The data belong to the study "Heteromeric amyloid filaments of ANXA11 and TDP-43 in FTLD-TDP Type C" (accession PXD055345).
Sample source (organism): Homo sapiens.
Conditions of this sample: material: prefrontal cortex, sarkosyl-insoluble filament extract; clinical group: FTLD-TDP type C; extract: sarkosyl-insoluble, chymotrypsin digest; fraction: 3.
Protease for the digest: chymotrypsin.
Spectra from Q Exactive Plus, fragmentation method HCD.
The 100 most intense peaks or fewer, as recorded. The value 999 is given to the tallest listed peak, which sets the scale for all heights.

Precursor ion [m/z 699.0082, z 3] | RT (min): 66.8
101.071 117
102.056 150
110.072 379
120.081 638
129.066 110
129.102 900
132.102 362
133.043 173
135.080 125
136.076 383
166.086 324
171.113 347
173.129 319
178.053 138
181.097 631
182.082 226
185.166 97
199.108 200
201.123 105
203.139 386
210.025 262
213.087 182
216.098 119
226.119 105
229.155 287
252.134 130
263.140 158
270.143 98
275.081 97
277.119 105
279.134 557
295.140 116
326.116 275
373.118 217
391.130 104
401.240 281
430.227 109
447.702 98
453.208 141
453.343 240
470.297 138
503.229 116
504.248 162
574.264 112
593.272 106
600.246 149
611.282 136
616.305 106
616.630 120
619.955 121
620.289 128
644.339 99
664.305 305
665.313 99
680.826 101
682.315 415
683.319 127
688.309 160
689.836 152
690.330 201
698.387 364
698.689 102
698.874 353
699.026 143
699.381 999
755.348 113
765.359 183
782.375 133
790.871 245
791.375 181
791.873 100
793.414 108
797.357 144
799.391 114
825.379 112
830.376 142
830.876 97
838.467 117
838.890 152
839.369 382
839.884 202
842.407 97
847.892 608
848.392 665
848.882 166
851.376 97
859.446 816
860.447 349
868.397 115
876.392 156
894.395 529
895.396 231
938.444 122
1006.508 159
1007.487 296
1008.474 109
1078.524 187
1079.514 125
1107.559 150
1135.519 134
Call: ESVHGTAPDIAGKDMANPTAL (confident)
Formula: C88H143N25O32S
Theoretical neutral mass: 2094.0052 Da
Error: -1.1 ppm
Cleavages seen: 13 of 20
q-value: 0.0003
From protein: Isocitrate dehydrogenase [NAD] subunit alpha, mitochondrial (IDH3A, P50213)
Organism: Homo sapiens
Peak assignments: a1 102.056, imm. H 110.072, y1 132.102, y2 203.139, int TAP-H2O 252.134, int TAP 270.143, y4 401.240, b9++ 447.702, b4 453.208, b10++ 504.248, b6-H2O 593.272, b6 611.282, b7-H2O 664.305, b7-H2O isotope 665.313, b14-H2O++ 680.826, b7 682.315, b7 isotope 683.319, b14++ 689.836, b15++ 755.348, b16++ 790.871, b16++ isotope 791.375, b16++ 2nd isotope 791.873, b17-H2O++ 838.890, b17-NH3++ 839.369, b17++ 847.892, b17++ isotope 848.392, b9-H2O 876.392, b9 894.395, b9 isotope 895.396, b19-NH3++ 938.444, b10 1007.487, b11 1078.524, b12 1135.519